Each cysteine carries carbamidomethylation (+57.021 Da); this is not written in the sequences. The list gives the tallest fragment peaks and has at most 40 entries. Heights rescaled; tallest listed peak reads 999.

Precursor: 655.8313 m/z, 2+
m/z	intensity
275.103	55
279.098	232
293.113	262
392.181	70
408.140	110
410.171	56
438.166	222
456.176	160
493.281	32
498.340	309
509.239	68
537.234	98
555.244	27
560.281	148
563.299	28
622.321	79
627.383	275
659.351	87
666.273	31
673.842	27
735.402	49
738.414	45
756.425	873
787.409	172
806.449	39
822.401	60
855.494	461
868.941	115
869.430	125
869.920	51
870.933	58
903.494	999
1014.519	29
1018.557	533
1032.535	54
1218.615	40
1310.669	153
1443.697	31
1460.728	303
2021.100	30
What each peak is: {"498.340": "y4", "627.383": "y5 +E", "756.425": "y6 +E", "855.494": "y7 +V", "1018.557": "y8 +Y", "293.113": "b2 +Q[+0.9840]Y", "456.176": "b3 +Y", "555.244": "b4 +V", "738.414": "y6-H2O", "275.103": "b2-H2O", "438.166": "b3-H2O", "537.234": "b4-H2O", "666.273": "b5-H2O", "1310.669": "precursor", "392.181": "internal YVE"}
Proposed peptide: Q[+0.9840]YYVEEPLLR
Est. probability: 0.99
Error: -5.6 ppm; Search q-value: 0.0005

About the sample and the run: Sample organism: Arabidopsis thaliana. Enzyme: trypsin. MS instrument: Q Exactive HF. Where isotope peaks gave a fragment's charge, it was converted to its singly charged m/z.